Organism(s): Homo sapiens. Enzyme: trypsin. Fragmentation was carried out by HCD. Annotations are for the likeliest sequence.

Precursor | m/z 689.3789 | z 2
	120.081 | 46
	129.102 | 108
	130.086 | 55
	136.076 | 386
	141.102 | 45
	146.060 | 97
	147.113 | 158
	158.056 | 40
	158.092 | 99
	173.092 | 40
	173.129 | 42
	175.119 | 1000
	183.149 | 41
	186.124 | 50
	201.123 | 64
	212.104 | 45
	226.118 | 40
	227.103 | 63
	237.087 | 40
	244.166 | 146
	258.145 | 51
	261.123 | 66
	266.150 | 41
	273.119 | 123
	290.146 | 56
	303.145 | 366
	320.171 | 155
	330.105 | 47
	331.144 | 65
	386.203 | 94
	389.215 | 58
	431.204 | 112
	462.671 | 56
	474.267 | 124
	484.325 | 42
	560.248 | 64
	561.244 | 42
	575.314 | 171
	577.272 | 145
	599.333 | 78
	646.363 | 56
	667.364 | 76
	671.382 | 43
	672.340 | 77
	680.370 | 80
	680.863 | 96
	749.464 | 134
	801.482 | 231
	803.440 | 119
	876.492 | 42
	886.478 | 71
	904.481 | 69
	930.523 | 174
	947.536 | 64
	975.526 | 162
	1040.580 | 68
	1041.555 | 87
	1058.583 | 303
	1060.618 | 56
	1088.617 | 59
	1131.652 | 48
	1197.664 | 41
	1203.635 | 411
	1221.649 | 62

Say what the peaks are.
175.119 y(1)+, 290.146 y(2)+, 474.267 y(4)+, 575.314 y(5)+, 801.482 y(7)+, 930.523 y(8)+, 1058.583 y(9)+, 320.171 b(2)+, 577.272 b(4)+, 803.440 b(6)+, 904.481 b(7)+, 975.526 b(8)+, 1088.617 b(9)+, 1203.635 b(10)+, 158.092 y(1)-NH3+, 273.119 y(2)-NH3+, 386.203 y(3)-NH3+, 1040.580 y(9)-H2O+, 1041.555 y(9)-NH3+, 1197.664 y(10)-NH3+, 599.333 y(10)-NH3++, 303.145 b(2)-NH3+, 431.204 b(3)-NH3+, 560.248 b(4)-NH3+, 672.340 b(5)-H2O+, 886.478 b(7)-H2O+, 876.492 a(7)+, 947.536 a(8)+, 1060.618 a(9)+, 680.370 prec-H2O++, 680.863 prec-NH3++, 173.092 internal TA, 136.076 Y immonium

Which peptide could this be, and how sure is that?
YRQEILTALDR (almost certain)